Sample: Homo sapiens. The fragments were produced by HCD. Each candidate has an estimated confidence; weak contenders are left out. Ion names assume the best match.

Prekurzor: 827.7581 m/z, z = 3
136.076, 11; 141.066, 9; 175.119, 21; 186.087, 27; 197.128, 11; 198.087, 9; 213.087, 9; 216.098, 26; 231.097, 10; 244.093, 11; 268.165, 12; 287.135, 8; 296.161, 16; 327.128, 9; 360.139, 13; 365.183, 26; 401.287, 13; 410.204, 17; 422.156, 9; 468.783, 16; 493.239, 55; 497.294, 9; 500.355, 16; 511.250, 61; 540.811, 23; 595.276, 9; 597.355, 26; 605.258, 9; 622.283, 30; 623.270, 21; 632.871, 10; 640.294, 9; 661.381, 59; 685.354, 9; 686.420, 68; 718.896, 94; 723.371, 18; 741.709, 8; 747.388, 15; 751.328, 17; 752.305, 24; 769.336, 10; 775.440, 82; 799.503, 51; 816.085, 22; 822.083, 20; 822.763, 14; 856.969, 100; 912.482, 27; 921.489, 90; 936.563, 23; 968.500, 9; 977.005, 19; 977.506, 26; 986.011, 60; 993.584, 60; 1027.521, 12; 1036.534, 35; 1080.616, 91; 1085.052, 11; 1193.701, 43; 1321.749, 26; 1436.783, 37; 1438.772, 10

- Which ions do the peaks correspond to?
  175.119 (y1+); 401.287 (y3+); 500.355 (y4+); 686.420 (y6+); 799.503 (y7+); 936.563 (y8+); 468.783 (y8++); 993.584 (y9+); 497.294 (y9++); 1080.616 (y10+); 540.811 (y10++); 1193.701 (y11+); 597.355 (y11++); 632.871 (y12++); 1321.749 (y13+); 661.381 (y13++); 1436.783 (y14+); 718.896 (y14++); 775.440 (y15++); 856.969 (y16++); 921.489 (y17++); 986.011 (y18++); 1036.534 (y19++); 296.161 (b3+); 410.204 (b4+); 511.250 (b5+); 640.294 (b6+); 769.336 (b7+); 912.482 (y17-H2O++); 977.005 (y18-H2O++); 977.506 (y18-NH3++); 1027.521 (y19-H2O++); 1085.052 (y20-NH3++); 493.239 (b5-H2O+); 622.283 (b6-H2O+); 623.270 (b6-NH3+); 751.328 (b7-H2O+); 752.305 (b7-NH3+); 197.128 (a2+); 268.165 (a3+); 822.083 (prec-NH3+++); 186.087 (AN internal); 198.087 (NT-H2O internal); 213.087 (TE-H2O internal); 216.098 (NT internal); 231.097 (TE internal); 244.093 (DGA internal); 287.135 (ANT internal); 360.139 (TEE internal); 422.156 (EEY internal); 136.076 (immonium Y)

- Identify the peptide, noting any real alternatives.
  (pyro)-QLANTEEYIDGALSGHLGEVLIR
Match probability: 0.99